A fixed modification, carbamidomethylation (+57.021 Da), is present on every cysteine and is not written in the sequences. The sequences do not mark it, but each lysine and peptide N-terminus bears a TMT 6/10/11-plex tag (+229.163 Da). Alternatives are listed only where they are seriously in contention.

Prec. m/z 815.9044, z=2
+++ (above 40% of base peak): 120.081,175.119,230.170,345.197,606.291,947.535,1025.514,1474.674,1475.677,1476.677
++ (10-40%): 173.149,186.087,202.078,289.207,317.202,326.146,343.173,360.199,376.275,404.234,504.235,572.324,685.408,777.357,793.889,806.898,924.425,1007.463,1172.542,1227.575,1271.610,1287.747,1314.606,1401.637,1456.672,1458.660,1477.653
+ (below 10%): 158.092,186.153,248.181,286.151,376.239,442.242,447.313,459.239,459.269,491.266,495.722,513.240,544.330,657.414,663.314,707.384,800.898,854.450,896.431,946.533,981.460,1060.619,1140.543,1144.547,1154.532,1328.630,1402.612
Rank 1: SSSDGNFTFVGQR (0.99)
Modifications: only the fixed ones
Calculated mass: 1629.7950 Da
Precursor mass error: -0.5 ppm
Explained intensity: 54%
Bonds covered: 11 of 12
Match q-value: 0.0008
Fragment ions:
1025.514 → y_9
230.170 → intact tag
606.291 → b_4
175.119 → y_1
120.081 → imm F
777.357 → b_6
806.898 → precursor-H2O^2
1172.542 → b_9
317.202 → b_1
1314.606 → y_12
924.425 → b_7
1007.463 → b_8-H2O
1271.610 → b_10
343.173 → y_3-NH3
1227.575 → y_11
360.199 → y_3
404.234 → b_2
289.207 → a_1
186.087 → internal GQ
1140.543 → y_10
707.384 → y_6
158.092 → y_1-NH3
442.242 → y_4-NH3
1154.532 → b_9-H2O
663.314 → b_5
1144.547 → a_9
854.450 → y_7
491.266 → b_3
896.431 → a_7
459.269 → y_4
286.151 → y_2-NH3
1328.630 → b_11
376.239 → a_2

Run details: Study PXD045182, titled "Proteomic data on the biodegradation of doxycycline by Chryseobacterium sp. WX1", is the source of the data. This sample is of Chryseobacterium sp. P567 origin. The sample: strain: WX1; material: cells; time: 24 h; medium: doxycycline degradation medium. Cleaved with trypsin. The instrument in this experiment was Orbitrap Exploris 480; ions were fragmented by HCD.